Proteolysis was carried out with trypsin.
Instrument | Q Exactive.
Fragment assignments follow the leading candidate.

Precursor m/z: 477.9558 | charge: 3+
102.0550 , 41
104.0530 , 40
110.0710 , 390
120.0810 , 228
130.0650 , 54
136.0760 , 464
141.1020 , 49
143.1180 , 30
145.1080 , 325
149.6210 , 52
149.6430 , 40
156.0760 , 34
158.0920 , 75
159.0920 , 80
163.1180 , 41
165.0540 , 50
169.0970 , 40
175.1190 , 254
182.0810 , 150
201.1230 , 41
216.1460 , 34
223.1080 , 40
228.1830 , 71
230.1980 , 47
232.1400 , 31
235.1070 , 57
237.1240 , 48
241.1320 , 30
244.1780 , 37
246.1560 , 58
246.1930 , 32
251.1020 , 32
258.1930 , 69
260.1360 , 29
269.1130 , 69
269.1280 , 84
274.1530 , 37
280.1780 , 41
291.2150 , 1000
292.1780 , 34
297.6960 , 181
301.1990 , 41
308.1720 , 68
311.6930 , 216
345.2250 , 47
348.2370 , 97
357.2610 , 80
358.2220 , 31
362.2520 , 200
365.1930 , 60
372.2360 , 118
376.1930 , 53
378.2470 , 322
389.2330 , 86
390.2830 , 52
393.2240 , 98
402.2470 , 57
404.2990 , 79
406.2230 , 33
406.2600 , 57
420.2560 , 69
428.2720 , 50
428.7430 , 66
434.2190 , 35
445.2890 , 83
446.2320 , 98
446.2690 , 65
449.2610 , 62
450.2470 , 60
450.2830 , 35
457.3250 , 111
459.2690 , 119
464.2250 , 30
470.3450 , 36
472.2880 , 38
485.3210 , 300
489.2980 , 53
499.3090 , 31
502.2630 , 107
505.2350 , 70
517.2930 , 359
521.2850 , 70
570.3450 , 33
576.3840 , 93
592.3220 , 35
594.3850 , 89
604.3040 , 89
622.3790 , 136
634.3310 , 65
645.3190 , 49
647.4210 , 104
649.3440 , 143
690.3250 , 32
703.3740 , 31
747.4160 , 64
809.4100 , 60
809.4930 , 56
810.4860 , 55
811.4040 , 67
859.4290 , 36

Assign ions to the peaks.
291.2150 is y1 +K[+144.1021], 378.2470 is y2 +S, 576.3840 is y4 +VV, 647.4210 is y5 +A, 810.4860 is y6 +Y, 258.1930 is b1 +[+144.1021]-L, 372.2360 is b2 +N, 485.3210 is b3 +L, 622.3790 is b4 +H, 311.6930 is b4^2, 393.2240 is b5^2 +Y, 428.7430 is b6^2 +A, 230.1980 is a1, 457.3250 is a3, 594.3850 is a4, 365.1930 is int NLH, 110.0710 is Imm-H, 136.0760 is Imm-Y, 145.1080 is whole tag

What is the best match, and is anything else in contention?
[+144.1021]-LNLHYAVVSK[+144.1021], high

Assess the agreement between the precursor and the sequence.
The m/z should be 477.9569 in theory, so the error is -2.3 ppm.